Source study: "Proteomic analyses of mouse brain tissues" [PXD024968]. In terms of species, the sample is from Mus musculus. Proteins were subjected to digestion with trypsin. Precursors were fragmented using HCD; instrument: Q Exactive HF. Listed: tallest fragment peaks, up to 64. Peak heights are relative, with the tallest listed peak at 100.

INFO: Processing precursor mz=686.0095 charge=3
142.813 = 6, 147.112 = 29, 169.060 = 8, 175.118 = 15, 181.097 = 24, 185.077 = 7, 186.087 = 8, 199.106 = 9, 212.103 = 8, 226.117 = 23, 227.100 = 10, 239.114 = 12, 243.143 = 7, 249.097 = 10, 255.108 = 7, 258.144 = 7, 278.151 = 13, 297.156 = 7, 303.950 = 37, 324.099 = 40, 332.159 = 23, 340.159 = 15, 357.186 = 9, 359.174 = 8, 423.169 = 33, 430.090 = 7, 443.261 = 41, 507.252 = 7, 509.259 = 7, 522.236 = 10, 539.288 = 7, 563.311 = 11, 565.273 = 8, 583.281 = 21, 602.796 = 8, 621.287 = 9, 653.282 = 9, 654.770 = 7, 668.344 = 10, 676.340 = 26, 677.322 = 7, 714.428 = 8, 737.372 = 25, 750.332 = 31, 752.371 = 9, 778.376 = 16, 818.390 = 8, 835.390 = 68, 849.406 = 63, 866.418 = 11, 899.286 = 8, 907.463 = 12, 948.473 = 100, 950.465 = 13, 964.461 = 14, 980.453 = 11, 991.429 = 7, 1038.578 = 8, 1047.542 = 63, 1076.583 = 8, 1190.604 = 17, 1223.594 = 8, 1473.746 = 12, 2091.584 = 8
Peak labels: y1 at 147.112, int PE-CO at 199.106, int NP at 212.103, b2-NH3 at 226.117, int PE at 227.100, b2 at 243.143, b6-NH3 2+ at 332.159, b3-NH3 at 340.159, b3 at 357.186, b5-H2O at 565.273, b5 at 583.281, b10-NH3 2+ at 602.796, y12 2+ at 737.372, int PEPWNK at 752.371, y6 at 778.376, y7 at 835.390, b7 at 866.418, y8 at 948.473, y16 2+ at 964.461, b8 at 980.453, y9 at 1076.583, y10 at 1190.604, y12 at 1473.746
Match: KNNPEPWNKLGPNEQYK
Probability: 90%
Modifications: none; Monoisotopic mass: 2055.0174 Da; Matched intensity: 42%; Cleavages seen: 10 of 16; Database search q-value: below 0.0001; Residues the ladder does not order: P4-E5, P6-W7, P12-Y16
Probably mixed in: YC[Carbamidomethyl]VVVENSTGSR (2+, m/z 685.82): y1 at 175.118, b2 at 324.099, b3 at 423.169, y5 at 507.252, b4 at 522.236, y7 at 750.332, y8 at 849.406, y10 at 1047.542